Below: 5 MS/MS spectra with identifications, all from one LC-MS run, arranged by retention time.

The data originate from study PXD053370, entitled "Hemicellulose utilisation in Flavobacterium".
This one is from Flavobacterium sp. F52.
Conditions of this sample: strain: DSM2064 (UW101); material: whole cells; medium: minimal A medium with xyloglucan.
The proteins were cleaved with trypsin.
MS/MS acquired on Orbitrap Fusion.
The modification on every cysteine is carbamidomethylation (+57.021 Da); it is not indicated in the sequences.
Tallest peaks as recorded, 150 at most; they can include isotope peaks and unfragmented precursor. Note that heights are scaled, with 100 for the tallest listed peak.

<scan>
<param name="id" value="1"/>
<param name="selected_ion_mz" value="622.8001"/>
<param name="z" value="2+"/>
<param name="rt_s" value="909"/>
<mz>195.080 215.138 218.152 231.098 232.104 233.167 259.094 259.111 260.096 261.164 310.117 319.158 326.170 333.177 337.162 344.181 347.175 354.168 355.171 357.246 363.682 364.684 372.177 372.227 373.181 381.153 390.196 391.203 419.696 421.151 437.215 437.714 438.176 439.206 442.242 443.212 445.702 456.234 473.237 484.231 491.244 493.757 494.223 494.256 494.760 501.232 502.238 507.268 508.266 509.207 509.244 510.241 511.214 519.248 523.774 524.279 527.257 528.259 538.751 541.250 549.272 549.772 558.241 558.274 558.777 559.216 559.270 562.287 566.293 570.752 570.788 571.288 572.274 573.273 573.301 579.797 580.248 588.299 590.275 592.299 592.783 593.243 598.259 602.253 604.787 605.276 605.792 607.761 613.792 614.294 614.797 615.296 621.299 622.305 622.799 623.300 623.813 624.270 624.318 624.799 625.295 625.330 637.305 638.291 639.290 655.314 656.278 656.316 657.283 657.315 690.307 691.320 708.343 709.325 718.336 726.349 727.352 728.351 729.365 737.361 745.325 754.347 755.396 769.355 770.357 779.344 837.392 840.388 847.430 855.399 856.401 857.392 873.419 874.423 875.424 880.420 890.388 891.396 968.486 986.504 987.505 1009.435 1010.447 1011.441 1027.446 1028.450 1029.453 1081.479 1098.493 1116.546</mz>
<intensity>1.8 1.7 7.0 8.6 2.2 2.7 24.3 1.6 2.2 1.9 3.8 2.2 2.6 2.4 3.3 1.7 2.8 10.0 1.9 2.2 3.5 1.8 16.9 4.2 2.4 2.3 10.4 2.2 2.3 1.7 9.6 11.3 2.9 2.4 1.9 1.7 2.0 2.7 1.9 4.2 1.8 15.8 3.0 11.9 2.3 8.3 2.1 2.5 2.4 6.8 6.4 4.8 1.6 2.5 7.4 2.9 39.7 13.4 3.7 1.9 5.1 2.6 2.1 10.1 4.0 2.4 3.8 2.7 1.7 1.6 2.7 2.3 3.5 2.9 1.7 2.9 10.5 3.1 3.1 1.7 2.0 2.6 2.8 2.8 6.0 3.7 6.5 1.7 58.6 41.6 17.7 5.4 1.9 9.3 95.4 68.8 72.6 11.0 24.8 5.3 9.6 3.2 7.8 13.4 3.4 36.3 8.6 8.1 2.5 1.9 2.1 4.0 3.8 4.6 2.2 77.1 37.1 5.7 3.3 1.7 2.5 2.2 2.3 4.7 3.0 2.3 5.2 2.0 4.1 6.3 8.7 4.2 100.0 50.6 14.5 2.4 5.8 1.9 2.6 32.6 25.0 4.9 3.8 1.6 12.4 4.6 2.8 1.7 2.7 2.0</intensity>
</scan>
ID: EEIFAQHGDAK
Probability: 99%
Competing matches: none found
Elemental formula: C54H81N15O19; Neutral mass: 1243.586 Da
Peak labels: y2 (218.152) | y3 (333.177) | y4 (390.196) | y5 (527.257) | y6 (655.314) | y7 (726.349) | y7^2 (363.682) | y8 (873.419) | y8^2 (437.215) | y9 (986.504) | y9^2 (493.757) | y10^2 (558.274) | b2 (259.094) | b3 (372.177) | b4 (519.248) | b5 (590.275) | b6 (718.336) | b7 (855.399) | b9 (1027.446) | b10 (1098.493) | y5-18 (509.244) | y6-18 (637.305) | y6-17 (638.291) | y6-18^2 (319.158) | y7-18 (708.343) | y7-17 (709.325) | y8-17 (856.401) | y9-18 (968.486) | y10-18^2 (549.272) | b3-18 (354.168) | b4-18 (501.232) | b5-18 (572.274) | b7-18 (837.392) | b7-17^2 (419.696) | b9-18 (1009.435) | b10-17 (1081.479) | a2 (231.098) | a3 (344.181) | a5 (562.287) | parent-18^2 (613.792) | parent^2 (622.799) | int(AQH) (337.162) | int(HGDA) (381.153) | int(QHGD) (438.176) | int(FAQH) (484.231) | a2 13C (232.104) | b2 13C (260.096) | b3-18 13C (355.171) | b3 13C (373.181) | y4 13C (391.203) | y9^2 13C (494.256) | y9^2 13C2 (494.760) | b4-18 13C (502.238) | y5 13C (528.259) | y10-18^2 13C (549.772) | y10^2 13C (558.777) | parent-18^2 13C (614.294) | parent-18^2 13C2 (614.797) | parent-18^2 13C3 (615.296) | parent^2 13C (623.300) | y6-17 13C (639.290) | y6 13C (656.316) | y6 13C2 (657.315) | y7 13C (727.352) | y7 13C2 (728.351) | y8 13C (874.423) | y8 13C2 (875.424) | y9 13C (987.505) | b9 13C (1028.450) | b9 13C2 (1029.453)

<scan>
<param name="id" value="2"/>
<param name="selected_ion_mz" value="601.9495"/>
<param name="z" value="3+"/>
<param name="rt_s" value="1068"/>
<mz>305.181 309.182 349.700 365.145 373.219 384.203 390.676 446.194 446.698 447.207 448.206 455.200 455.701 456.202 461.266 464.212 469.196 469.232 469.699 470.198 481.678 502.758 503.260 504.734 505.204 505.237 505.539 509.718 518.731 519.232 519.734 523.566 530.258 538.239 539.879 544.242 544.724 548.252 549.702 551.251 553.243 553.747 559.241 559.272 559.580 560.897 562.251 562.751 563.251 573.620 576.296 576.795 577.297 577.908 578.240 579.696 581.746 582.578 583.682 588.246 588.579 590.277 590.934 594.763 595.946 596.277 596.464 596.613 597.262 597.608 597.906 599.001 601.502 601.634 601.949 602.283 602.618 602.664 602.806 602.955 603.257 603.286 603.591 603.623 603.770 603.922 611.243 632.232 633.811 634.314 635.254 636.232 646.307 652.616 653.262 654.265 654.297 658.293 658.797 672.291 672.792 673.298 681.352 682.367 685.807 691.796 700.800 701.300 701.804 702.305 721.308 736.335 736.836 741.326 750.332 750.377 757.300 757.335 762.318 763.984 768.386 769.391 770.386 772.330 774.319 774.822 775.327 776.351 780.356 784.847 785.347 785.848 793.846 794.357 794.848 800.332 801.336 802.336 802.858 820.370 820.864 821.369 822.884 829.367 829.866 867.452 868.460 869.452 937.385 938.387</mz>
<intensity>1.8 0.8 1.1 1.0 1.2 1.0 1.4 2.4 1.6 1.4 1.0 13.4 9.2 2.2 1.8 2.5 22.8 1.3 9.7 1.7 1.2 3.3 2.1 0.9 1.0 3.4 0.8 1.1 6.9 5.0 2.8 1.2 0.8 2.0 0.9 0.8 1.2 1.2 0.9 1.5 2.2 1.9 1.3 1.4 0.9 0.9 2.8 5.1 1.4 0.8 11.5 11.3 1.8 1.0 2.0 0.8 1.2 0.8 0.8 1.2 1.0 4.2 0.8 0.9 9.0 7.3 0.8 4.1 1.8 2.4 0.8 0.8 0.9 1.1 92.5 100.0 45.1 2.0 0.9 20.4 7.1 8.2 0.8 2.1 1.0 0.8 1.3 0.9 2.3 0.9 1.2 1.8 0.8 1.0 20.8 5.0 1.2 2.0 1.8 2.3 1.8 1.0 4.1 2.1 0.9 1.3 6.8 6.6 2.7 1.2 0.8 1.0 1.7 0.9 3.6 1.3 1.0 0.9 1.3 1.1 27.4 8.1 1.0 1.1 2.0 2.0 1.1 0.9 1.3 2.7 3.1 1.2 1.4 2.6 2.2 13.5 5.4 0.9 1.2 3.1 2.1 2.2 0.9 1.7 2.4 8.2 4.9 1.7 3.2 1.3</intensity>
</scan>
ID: ERHDDFHVSGYGVSAK
Probability: 99%
Competing matches: none found
Elemental formula: C78H114N24O26; Neutral mass: 1802.827 Da
Peak labels: y3 (305.181) | y5 (461.266) | y7 (681.352) | y8 (768.386) | y9 (867.452) | y10^2 (502.758) | y11^2 (576.296) | y12^2 (633.811) | b4 (538.239) | b5 (653.262) | b6 (800.332) | b7 (937.385) | b7^2 (469.196) | b8^2 (518.731) | b9^2 (562.251) | b11^2 (672.291) | b12^2 (700.800) | b13^2 (750.332) | b14^2 (793.846) | b15^2 (829.367) | y8-18 (750.377) | b5-18 (635.254) | b5-17 (636.232) | b8-18^2 (509.718) | b9-18^2 (553.243) | b10-18^2 (581.746) | b12-18^2 (691.796) | b13-18^2 (741.326) | b14-18^2 (784.847) | b14-17^2 (785.347) | b15-18^2 (820.370) | a6 (772.330) | parent-18^3 (595.946) | parent^3 (601.949) | int(SGYG) (365.145) | int(FHV) (384.203) | b7^2 13C (469.699) | b7^2 13C2 (470.198) | y10^2 13C (503.260) | b8^2 13C (519.232) | b8^2 13C2 (519.734) | b9-18^2 13C (553.747) | y11^2 13C (576.795) | y11^2 13C2 (577.297) | parent-18^3 13C (596.277) | parent-18^3 13C2 (596.613) | parent^3 13C (602.283) | parent^3 13C2 (602.618) | parent^3 13C3 (602.955) | y12^2 13C (634.314) | b5 13C (654.265) | b11^2 13C (672.792) | b11^2 13C2 (673.298) | b12^2 13C (701.300) | b12^2 13C2 (701.804) | b12^2 13C3 (702.305) | y8 13C (769.391) | b14-17^2 13C (785.848) | b6 13C (801.336) | b6 13C2 (802.336) | b15-18^2 13C (820.864) | b15-18^2 13C2 (821.369) | b15^2 13C (829.866) | y9 13C (868.460) | b7 13C (938.387)

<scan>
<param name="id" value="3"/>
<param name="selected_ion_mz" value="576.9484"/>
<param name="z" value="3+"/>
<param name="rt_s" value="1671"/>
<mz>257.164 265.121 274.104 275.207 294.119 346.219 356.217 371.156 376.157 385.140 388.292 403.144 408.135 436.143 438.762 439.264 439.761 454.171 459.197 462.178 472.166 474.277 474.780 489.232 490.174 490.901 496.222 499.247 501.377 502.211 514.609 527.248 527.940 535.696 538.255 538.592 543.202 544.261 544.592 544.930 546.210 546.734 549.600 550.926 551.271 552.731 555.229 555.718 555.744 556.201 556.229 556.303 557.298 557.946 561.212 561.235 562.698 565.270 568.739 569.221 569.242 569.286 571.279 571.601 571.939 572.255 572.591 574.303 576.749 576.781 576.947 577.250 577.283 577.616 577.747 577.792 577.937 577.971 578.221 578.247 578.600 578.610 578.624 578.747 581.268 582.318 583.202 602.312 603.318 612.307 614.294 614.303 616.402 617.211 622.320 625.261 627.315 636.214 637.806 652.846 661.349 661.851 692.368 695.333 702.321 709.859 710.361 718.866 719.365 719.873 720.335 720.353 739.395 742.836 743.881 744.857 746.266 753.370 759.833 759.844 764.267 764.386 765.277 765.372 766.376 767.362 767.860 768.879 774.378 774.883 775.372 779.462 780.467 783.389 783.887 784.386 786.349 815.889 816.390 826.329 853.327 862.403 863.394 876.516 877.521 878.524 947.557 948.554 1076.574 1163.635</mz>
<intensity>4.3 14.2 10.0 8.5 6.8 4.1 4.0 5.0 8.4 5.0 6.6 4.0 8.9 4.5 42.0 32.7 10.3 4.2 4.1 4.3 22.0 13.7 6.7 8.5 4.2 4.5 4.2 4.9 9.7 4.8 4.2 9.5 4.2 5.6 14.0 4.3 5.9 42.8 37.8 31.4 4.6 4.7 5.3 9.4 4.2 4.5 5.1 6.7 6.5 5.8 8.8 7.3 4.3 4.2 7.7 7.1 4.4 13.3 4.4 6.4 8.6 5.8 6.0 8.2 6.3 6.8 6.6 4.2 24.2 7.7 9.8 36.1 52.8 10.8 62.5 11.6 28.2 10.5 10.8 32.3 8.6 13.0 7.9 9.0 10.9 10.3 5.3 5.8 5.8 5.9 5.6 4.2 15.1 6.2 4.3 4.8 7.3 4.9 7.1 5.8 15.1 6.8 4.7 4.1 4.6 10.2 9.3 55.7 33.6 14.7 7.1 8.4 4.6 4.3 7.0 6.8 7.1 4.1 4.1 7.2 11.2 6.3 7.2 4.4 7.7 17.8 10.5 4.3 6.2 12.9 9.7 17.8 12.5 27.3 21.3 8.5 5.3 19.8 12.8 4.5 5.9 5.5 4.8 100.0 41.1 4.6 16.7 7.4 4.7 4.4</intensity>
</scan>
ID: YEDGTSEAPYDILKK
Probability: 99%
Competing matches: none found
Elemental formula: C77H117N17O28; Neutral mass: 1727.823 Da
Peak labels: y2 (275.207) | y3 (388.292) | y4 (501.377) | y5 (616.402) | y6 (779.462) | y7 (876.516) | y7^2 (438.762) | y8 (947.557) | y8^2 (474.277) | y10 (1163.635) | y10^2 (582.318) | y12^2 (661.349) | y13^2 (718.866) | y14^2 (783.389) | b3 (408.135) | b8 (853.327) | y12-17^2 (652.846) | y13-18^2 (709.859) | y14-18^2 (774.378) | y14-17^2 (774.883) | b7-18 (764.267) | a2 (265.121) | parent-17^3 (571.279) | parent^3 (576.947) | int(DGT) (274.104) | int(EDGT) (403.144) | int(PYDI) (489.232) | y7^2 13C (439.264) | y8^2 13C (474.780) | y12^2 13C (661.851) | y13-18^2 13C (710.361) | y13^2 13C (719.365) | y13^2 13C2 (719.873) | b7-18 13C (765.277) | y6 13C (780.467) | y14^2 13C (783.887) | y14^2 13C2 (784.386) | y7 13C (877.521) | y7 13C2 (878.524) | y8 13C (948.554)

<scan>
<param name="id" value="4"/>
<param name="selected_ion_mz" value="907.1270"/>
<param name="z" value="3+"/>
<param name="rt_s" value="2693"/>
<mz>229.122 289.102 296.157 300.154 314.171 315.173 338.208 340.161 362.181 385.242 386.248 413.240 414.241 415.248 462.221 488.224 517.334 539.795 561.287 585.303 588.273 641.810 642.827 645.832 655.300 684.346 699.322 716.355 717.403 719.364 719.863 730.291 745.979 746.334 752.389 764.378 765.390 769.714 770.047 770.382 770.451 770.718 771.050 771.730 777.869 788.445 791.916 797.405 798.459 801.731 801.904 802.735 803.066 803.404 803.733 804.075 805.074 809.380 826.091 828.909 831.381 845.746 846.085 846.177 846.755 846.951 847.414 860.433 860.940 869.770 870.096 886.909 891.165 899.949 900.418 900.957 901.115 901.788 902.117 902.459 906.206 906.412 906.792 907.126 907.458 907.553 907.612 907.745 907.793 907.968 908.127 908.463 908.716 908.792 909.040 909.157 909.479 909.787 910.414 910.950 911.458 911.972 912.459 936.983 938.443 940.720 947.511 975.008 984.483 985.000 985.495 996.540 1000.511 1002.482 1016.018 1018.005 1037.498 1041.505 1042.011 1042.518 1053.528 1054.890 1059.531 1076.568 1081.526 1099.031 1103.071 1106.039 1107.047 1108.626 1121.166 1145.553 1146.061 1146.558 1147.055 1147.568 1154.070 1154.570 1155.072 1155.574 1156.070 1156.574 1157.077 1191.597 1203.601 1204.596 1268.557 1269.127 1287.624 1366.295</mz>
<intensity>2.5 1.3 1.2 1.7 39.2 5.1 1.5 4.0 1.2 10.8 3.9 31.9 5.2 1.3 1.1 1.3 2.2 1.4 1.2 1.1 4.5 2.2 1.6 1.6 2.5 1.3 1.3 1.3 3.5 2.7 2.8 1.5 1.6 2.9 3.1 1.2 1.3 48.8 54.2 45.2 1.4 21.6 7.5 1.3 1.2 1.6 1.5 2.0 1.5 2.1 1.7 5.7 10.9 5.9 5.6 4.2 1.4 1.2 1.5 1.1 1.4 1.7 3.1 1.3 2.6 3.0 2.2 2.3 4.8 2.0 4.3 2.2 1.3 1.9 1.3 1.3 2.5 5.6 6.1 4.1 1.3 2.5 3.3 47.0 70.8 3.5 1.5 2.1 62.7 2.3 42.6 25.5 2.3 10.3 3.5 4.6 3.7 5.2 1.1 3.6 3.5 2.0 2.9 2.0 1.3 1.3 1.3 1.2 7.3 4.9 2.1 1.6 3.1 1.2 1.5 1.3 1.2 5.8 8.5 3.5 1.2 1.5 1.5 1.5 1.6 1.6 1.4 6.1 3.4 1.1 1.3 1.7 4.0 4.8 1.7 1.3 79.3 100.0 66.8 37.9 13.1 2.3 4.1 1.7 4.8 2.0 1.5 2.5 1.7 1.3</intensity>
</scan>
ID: IAEVPQNFTPNAFVDEMVAELKEK
Probability: 99%
Competing matches: none found
Elemental formula: C122H191N29O39S; Neutral mass: 2718.359 Da
Peak labels: y4 (517.334) | y6 (717.403) | y8 (947.511) | y9 (1076.568) | y10 (1191.597) | y11^2 (645.832) | y12^2 (719.364) | y15^2 (860.433) | y16^2 (910.950) | y17^2 (984.483) | y18^2 (1041.505) | y20^2 (1154.070) | y21^2 (1203.601) | y21^3 (802.735) | y22^3 (845.746) | b3 (314.171) | b4 (413.240) | b7 (752.389) | b9 (1000.511) | y7-18 (798.459) | y9-17 (1059.531) | y20-17^2 (1145.553) | b3-18 (296.157) | a4 (385.242) | parent-18^3 (901.115) | parent^3 (907.126) | int(AEV) (300.154) | int(PQN) (340.161) | int(PQNFT) (588.273) | b3 13C (315.173) | a4 13C (386.248) | b4 13C (414.241) | b4 13C2 (415.248) | y12^2 13C (719.863) | y21^3 13C (803.066) | y21^3 13C2 (803.404) | y21^3 13C3 (803.733) | y22^3 13C (846.085) | parent^3 13C (907.458) | y16^2 13C (911.458) | y18^2 13C (1042.011) | y18^2 13C2 (1042.518) | y20-17^2 13C (1146.061) | y20-17^2 13C2 (1146.558) | y20-17^2 13C3 (1147.055) | y20^2 13C (1154.570) | y20^2 13C2 (1155.072) | y20^2 13C3 (1155.574)

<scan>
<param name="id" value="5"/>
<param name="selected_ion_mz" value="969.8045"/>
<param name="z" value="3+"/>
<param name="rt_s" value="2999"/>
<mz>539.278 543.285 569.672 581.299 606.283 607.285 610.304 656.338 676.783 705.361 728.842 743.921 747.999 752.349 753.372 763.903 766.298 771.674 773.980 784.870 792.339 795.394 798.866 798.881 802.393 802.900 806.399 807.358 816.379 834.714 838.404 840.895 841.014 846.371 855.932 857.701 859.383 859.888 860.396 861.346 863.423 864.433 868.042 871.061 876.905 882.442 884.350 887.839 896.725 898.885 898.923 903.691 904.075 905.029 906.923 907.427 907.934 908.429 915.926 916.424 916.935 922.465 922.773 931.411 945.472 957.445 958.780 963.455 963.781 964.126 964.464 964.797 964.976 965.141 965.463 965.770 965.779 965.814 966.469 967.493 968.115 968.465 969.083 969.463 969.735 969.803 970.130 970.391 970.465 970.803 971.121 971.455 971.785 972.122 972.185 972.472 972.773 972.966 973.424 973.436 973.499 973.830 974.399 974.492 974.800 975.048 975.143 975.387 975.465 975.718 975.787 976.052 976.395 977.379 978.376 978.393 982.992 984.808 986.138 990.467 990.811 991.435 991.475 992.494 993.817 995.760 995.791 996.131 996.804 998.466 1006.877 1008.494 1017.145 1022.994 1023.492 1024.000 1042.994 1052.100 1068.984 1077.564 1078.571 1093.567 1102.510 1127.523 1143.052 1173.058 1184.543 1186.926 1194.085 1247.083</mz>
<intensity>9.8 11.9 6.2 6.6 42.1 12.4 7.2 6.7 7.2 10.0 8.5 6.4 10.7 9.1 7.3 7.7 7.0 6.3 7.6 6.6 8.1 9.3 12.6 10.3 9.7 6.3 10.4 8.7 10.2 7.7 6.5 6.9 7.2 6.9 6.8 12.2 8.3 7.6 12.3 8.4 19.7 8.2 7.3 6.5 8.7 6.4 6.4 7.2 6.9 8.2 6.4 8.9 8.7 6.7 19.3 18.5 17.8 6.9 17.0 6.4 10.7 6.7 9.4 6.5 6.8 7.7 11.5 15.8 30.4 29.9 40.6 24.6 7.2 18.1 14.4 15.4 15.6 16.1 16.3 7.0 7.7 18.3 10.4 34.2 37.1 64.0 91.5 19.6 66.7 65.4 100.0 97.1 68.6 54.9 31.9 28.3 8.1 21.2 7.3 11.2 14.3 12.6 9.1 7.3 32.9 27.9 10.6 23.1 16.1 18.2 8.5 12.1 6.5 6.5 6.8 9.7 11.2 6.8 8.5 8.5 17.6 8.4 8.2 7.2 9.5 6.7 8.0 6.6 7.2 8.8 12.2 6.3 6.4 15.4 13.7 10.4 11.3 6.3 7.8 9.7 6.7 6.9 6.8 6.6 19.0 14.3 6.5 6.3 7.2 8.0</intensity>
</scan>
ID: SGASISYMYKVDAEQSILTGTVSQDTR
Probability: 90%
Competing matches: none found
Elemental formula: C123H199N33O46S; Neutral mass: 2906.392 Da
Peak labels: y5 (606.283) | y6 (705.361) | y7 (806.399) | y8 (863.423) | y10 (1077.564) | y10^2 (539.278) | b16^2 (859.383) | b17^2 (915.926) | b18^2 (972.472) | b19^2 (1022.994) | y21-18^2 (1194.085) | b15-17^2 (807.358) | b17-18^2 (906.923) | b18-18^2 (963.455) | b20-17^2 (1042.994) | b22-17^2 (1143.052) | parent^3 (969.803) | y5 13C (607.285) | b16^2 13C (859.888) | b16^2 13C2 (860.396) | y8 13C (864.433) | b17-18^2 13C (907.427) | b17-18^2 13C2 (907.934) | b17-18^2 13C3 (908.429) | b17^2 13C (916.424) | parent^3 13C (970.130) | parent^3 13C2 (970.465) | parent^3 13C3 (970.803) | b18^2 13C (972.966) | b19^2 13C (1023.492) | b19^2 13C2 (1024.000) | y10 13C (1078.571)